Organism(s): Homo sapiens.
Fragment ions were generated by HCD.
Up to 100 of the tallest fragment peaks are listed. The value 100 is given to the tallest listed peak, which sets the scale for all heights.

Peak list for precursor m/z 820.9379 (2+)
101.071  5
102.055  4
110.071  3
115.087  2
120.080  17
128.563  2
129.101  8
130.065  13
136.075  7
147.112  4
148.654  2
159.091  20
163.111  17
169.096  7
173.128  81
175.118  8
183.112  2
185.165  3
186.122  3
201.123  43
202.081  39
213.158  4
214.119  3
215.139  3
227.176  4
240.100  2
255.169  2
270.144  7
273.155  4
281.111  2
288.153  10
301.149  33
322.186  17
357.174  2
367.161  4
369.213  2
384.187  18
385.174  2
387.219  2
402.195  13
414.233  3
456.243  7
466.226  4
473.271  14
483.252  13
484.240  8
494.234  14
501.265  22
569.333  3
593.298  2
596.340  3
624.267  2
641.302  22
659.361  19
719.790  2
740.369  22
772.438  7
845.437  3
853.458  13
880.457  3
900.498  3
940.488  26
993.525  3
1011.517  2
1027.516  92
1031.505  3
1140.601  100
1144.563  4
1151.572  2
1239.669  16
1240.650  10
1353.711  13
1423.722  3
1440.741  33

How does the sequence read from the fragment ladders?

Precursor (2+) at m/z 820.9379: neutral mass 1639.861 Da.

The y ladder begins at 19.018 (water plus a proton) and is read from the C-terminus:
y2 322.186: +303.168 = a gap that may be F + R (this step gives no order)
y4 494.234: +172.048 = a gap that may be D + G (this step gives no order)
y5 641.302: +147.068 = F
y6 740.369: +99.067 = V
y7 853.458: +113.089 = L/I
y8 940.488: +87.030 = S
y9 1027.516: +87.028 = S
y10 1140.601: +113.085 = L/I
y11 1239.669: +99.068 = V
y12 1353.711: +114.042 = N
y13 1440.741: +87.030 = S
Intact peptide (MH+) less the final y ion: 200.13 = a gap that may be L/I + S, or T + V (this step gives no order)

Take a proton (1.007) as the start and read the b series from the N-terminus:
b2 201.123: +200.116 = a gap that may be L/I + S, or T + V (this step gives no order)
b3 288.153: +87.030 = S
b4 402.195: +114.042 = N
b5 501.265: +99.070 = V

Combined: <200.116>SNVLSSLVF<172.048><303.168>. These steps give only the mass of each gap. Mass does not tell L from I, so L stands for either.

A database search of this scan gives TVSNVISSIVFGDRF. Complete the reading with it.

200.116 Da is TV, whose residues add up to 200.116.
172.048 Da is GD, whose residues add up to 172.048.
303.168 Da is RF, whose residues add up to 303.170.
Total: 1639.857 Da calculated, 1639.861 Da from the precursor.

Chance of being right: 99%
Marked peaks: imm F at 120.080, a(2) at 173.128, b(2)-18 at 183.112, internal-VI-28 at 185.165, internal-NV-28 at 186.122, b(2) at 201.123, internal-SN at 202.081, internal-VI at 213.158, internal-NV at 214.119, b(3)-18 at 270.144, b(3) at 288.153, internal-VSN at 301.149, y(2) at 322.186, b(4)-18 at 384.187, b(4)-17 at 385.174, b(4) at 402.195, internal-SNVI at 414.233, a(5) at 473.271, b(5)-18 at 483.252, b(5)-17 at 484.240, y(4) at 494.234, b(5) at 501.265, b(6)-18 at 596.340, y(5) at 641.302, y(6) at 740.369, y(7) at 853.458, y(8) at 940.488, y(9) at 1027.516, y(10) at 1140.601, y(11) at 1239.669, y(12) at 1353.711, y(13)-17 at 1423.722, y(13) at 1440.741